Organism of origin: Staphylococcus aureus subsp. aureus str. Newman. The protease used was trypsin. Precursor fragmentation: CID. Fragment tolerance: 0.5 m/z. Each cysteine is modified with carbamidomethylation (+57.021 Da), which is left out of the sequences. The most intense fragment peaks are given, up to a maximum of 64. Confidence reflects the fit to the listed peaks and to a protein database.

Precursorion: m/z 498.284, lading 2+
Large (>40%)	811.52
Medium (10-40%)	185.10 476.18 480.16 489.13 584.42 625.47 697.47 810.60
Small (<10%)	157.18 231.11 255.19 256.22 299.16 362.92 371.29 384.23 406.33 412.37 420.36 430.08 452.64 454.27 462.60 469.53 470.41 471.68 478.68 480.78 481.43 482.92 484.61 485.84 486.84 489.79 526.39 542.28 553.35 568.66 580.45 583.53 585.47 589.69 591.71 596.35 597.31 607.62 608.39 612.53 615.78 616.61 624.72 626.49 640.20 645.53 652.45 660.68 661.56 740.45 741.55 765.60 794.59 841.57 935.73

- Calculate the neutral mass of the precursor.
  It is 994.553 Da, since (m/z − 1.00728) × 2 gives that value.

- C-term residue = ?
  Lysine, K.

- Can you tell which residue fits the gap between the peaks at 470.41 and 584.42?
  The observed gap, 114.01, agrees with the residue mass of asparagine (N), 114.04.

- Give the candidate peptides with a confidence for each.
  AININVDTK[+8.0142] (confidence 0.99)

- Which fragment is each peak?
  y7 811.52; y5 584.42; precursor-H2O 2+ 489.13; y6 697.47; b2 185.10; b6 625.47; b4 412.37; y3 371.29; a2 157.18; y4 470.41; b3 299.16; y7 2+ 406.33; b7 740.45; b8 841.57; y2 256.22; y5 13C 585.47; b6 13C 626.49; y7-NH3 794.59; b5 526.39

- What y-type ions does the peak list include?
  y2, y3, y4, y5, y6 and y7.